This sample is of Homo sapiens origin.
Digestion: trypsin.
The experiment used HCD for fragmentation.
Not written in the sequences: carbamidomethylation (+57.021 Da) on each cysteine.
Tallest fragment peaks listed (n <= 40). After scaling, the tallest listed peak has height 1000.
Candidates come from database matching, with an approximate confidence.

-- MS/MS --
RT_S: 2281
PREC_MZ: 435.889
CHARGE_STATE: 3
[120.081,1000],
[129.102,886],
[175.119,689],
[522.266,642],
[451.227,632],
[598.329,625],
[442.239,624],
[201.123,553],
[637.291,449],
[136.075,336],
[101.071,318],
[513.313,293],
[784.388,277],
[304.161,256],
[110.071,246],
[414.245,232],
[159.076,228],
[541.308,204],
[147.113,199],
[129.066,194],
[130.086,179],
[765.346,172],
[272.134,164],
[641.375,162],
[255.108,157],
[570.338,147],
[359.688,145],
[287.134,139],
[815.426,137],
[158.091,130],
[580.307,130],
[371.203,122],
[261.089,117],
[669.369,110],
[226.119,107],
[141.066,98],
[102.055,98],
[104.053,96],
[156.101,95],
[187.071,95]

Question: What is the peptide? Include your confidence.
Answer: {"DRVAVGADAFER": "secure"}

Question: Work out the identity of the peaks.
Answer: y1+ +R = 175.119; y2+ +E = 304.161; y3+ +F = 451.227; y3++ = 226.119; y4+ +A = 522.266; y5+ +D = 637.291; y7+ +GA = 765.346; b2+ +DR = 272.134; b3+ +V = 371.203; b4+ +A = 442.239; b5+ +V = 541.308; b6+ +G = 598.329; b7+ +A = 669.369; b8+ +D = 784.388; y1-NH3+ = 158.091; y2-NH3+ = 287.134; b2-NH3+ = 255.108; a4+ = 414.245; a5+ = 513.313; a6+ = 570.338; a7+ = 641.375; int(GA-CO) = 101.071; int(GA) = 129.066; int(AD-CO) = 159.076; int(AD) = 187.071; immonium E = 102.055; immonium F = 120.081